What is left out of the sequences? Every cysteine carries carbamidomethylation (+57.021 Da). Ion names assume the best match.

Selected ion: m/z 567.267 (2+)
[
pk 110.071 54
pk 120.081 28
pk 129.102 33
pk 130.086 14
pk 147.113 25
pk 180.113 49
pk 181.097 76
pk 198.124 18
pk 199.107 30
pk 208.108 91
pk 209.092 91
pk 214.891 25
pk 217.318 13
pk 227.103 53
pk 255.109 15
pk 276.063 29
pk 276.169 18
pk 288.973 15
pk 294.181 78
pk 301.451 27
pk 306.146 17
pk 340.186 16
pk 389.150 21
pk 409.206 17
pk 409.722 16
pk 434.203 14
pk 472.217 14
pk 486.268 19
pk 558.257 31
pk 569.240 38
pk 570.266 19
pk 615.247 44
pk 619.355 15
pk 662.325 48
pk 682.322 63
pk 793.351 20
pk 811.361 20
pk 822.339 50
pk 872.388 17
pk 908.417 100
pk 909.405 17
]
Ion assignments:
y7: 908.417
b2-18: 208.108
b2-17: 209.092
y2: 294.181
y5: 682.322
internal PE: 227.103
b7-18: 822.339
internal PELCD: 615.247
y4: 569.240
y1-18: 129.102
p-18(2+): 558.257
internal PE-28: 199.107
internal CD: 276.063
F immonium: 120.081
y1: 147.113
internal LCD: 389.150
y6: 811.361
y6-18: 793.351
y2-18: 276.169
a2: 198.124
b3-17: 306.146
y3: 409.206
internal PEL: 340.186
y1-17: 130.086
b4-18: 434.203
Match: QPPELCDFK [confident, 99%]
Bonds covered: 7 of 8
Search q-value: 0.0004
Observed mass: 1132.519 Da

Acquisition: In terms of species, the sample is from Sus scrofa domesticus. The peptides come from proteins digested with trypsin. Fragmentation by HCD; spectra measured on Q Exactive HF.